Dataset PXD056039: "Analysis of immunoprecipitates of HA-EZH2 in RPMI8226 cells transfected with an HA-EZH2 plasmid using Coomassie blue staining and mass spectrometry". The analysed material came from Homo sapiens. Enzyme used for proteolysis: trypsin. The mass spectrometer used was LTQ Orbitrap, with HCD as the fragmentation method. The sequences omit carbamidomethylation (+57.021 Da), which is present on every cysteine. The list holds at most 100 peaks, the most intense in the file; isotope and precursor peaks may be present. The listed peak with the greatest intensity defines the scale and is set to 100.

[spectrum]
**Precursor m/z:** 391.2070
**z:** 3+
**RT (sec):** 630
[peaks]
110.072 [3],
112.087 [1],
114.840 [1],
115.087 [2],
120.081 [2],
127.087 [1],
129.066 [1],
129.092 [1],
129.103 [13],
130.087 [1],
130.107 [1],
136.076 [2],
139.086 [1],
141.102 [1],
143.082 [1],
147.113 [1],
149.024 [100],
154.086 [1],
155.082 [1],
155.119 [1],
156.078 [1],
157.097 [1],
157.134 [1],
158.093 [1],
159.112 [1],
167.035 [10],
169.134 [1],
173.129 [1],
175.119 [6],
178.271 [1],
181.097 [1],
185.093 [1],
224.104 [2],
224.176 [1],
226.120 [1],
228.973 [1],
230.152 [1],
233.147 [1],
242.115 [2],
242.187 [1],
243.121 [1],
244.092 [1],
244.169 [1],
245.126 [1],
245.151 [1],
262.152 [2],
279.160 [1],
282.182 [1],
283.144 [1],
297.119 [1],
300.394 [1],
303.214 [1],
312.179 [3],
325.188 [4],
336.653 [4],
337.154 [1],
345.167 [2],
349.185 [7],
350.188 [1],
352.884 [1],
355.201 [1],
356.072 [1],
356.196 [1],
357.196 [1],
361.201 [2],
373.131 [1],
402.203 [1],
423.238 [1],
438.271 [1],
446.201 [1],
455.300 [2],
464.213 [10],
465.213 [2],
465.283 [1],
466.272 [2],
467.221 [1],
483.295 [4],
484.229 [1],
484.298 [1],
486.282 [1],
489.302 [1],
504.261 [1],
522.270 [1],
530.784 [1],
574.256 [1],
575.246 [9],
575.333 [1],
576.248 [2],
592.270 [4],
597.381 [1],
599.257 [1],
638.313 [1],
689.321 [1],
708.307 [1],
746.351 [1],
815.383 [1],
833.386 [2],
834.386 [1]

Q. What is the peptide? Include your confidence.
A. KLPSGPQDSSR (very high, 99%)

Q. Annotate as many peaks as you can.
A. 112.087: Imm-R-NH3, 158.093: y_1-NH3, 175.119: y_1, 224.104: internal PSG-H2O, 224.176: b_2-H2O, 233.147: b_5-H2O++, 242.115: internal PSG, 242.187: b_2, 243.121: internal PSG iso1, 245.126: y_2-NH3, 262.152: y_2, 283.144: internal GPQ, 336.653: y_6-NH3++, 337.154: y_6-NH3++ iso1, 345.167: y_6++, 349.185: y_3, 350.188: y_3 iso1, 355.201: internal LPSG, 446.201: y_4-H2O, 455.300: a_5, 464.213: y_4, 465.213: y_4 iso1, 465.283: b_5-H2O, 466.272: b_5-NH3, 483.295: b_5, 484.298: b_5 iso1, 574.256: y_5-H2O, 575.246: y_5-NH3, 576.248: y_5-NH3 iso1, 592.270: y_5, 689.321: y_6, 746.351: y_7, 833.386: y_8, 834.386: y_8 iso1

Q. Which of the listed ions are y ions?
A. y1, y2, y3, y4, y5, y6, y7 and y8.

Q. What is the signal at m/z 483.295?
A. m/z 483.295 is assigned as b_5, that is, the first 5 residues (KLPSG), charge 1+.